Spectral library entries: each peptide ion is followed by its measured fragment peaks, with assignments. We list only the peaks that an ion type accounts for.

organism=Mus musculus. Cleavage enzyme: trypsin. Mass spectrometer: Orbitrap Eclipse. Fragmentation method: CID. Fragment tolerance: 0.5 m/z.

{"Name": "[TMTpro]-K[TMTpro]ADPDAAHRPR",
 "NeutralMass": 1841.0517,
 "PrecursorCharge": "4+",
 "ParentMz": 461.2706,
 "mass": [272.11, 354.27, 428.26, 451.35, 553.37, 568.43],
 "ab": [38, 1000, 22, 271, 30, 610],
 "ann": ["y2+", "y6++", "y3+", "y8-H2O++", "y10++", "b5++"]}
Conf.: 0.90